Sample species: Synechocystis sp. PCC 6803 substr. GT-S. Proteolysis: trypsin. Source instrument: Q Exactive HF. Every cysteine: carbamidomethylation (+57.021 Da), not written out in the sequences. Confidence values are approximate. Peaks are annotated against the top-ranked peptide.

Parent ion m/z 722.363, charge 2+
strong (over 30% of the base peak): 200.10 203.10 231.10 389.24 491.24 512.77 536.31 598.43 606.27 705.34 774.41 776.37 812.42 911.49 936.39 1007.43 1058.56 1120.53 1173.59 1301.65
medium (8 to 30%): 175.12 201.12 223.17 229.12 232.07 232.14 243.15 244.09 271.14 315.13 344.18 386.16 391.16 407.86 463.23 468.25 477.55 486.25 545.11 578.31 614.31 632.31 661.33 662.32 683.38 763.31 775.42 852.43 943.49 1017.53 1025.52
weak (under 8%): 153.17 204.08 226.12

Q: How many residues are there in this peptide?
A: It contains 13 residues.

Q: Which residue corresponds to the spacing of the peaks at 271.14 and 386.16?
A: The observed gap, 115.02, agrees with the residue mass of aspartate (D), 115.03.

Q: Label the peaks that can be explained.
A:
389.24: y3 +LEK
536.31: y4 +F
683.38: y5 +F
812.42: y6 +E
911.49: y7 +V
1058.56: y8 +F
1173.59: y9 +D
1301.65: y11 +GA
200.10: b3 +AAG
271.14: b4 +A
386.16: b5 +D
632.31: b7 +FV
614.31: y10-NH3²⁺
243.15: a4
315.13: internal-AGAD
391.16: internal-GADF

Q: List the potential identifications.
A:
* AAGADFVEFFLEK (confidence 99%)